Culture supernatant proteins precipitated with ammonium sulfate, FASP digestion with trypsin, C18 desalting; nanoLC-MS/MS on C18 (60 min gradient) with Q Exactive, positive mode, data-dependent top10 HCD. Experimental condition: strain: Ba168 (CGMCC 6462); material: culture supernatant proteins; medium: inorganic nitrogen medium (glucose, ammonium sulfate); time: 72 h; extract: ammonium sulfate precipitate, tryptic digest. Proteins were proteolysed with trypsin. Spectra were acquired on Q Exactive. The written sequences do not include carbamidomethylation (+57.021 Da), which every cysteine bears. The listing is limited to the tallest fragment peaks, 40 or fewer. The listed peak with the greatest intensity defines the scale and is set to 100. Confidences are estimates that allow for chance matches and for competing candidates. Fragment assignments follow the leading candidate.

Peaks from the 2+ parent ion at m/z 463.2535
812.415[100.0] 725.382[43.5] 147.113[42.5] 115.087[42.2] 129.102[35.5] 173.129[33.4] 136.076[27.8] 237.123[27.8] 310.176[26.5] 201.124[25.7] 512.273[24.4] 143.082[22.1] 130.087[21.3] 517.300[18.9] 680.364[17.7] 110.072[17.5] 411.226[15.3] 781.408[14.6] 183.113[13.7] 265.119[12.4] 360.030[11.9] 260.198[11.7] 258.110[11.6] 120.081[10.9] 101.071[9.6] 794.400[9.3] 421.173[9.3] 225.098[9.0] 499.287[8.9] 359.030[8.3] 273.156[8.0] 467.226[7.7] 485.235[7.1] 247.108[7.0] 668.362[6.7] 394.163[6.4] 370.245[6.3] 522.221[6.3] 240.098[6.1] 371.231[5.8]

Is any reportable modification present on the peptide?
No reportable modification.

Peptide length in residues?
Residue count: 9.

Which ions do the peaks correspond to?
147.113 = y1 +K, 310.176 = y2 +Y, 411.226 = y3 +T, 512.273 = y4 +T, 668.362 = y6 +GV, 725.382 = y7 +G, 812.415 = y8 +S, 201.124 = b2 +IS, 129.102 = y1-18, 130.087 = y1-17, 794.400 = y8-18, 183.113 = b2-18, 173.129 = a2, 237.123 = internal-TY-28, 247.108 = internal-TY-18, 265.119 = internal-TY, 136.076 = Y immonium

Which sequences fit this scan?
ISGGVTTYK
Confidence: 99%

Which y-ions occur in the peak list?
y1, y2, y3, y4, y6, y7 and y8.

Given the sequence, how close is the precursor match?
That is an error of +0.9 ppm, since the calculated m/z is 463.2531.

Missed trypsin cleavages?
It has none.

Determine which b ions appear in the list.
b2.